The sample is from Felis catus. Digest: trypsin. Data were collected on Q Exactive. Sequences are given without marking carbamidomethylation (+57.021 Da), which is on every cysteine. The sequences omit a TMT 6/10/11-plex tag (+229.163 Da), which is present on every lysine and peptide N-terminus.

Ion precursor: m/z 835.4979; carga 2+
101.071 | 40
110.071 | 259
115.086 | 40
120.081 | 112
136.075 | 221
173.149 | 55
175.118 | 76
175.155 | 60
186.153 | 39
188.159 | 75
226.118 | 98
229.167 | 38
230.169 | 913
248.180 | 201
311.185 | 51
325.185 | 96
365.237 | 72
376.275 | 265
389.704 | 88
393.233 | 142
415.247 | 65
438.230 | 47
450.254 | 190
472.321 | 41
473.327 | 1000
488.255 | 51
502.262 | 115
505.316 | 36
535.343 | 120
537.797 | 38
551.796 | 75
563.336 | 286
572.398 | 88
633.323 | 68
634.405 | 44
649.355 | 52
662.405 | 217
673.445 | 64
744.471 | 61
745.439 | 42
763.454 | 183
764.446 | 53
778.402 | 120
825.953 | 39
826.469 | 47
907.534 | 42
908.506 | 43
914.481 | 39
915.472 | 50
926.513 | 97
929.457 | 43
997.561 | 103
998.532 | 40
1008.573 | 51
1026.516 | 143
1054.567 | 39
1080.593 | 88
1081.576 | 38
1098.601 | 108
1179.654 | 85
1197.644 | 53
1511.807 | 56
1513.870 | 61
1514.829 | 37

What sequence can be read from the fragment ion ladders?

Precursor m/z = 835.4979, charge = 2+, neutral mass = 1668.981 Da.

y ions, from the C-terminus, starting at water plus a proton (19.018):
y1 376.275: +357.257 = K(+229.16)
y2 473.327: +97.052 = P
y3 572.398: +99.071 = V
y4 673.445: +101.047 = T
y5 744.471: +71.026 = A
y6 907.534: +163.063 = Y
y7 1008.573: +101.039 = T
Gap between the last y ion and the whole peptide (MH+): 661.42 = a stretch that the mass alone does not identify

Start at 1.007 (a proton) and follow the b series from the N-terminus:
b1 393.233: +392.226 = Y with the terminal +229.16
b2 450.254: +57.021 = G
b3 563.336: +113.082 = L/I
b4 662.405: +99.069 = V
b5 763.454: +101.049 = T
b6 926.513: +163.059 = Y
b7 997.561: +71.048 = A
b8 1098.601: +101.040 = T
Delta mass, final b ion to full peptide (MH+ minus water): 553.38 = a stretch that the mass alone does not identify

With a calculated mass of 1668.986 Da, YGLVTYATVPK is the matched peptide. The mass differences alone cannot distinguish L from I.

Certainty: 99%
Ions assigned:
mz,ion
136.08,immonium Y
230.17,intact tag
365.24,a1
376.28,y1
393.23,b1
450.25,b2
473.33,y2
535.34,a3
563.34,b3
572.40,y3
662.41,b4
673.45,y4
744.47,y5
745.44,b5-18
763.45,b5
907.53,y6
908.51,b6-18
926.51,b6
997.56,b7
1008.57,y7
1080.59,b8-18
1098.60,b8
1179.65,b9-18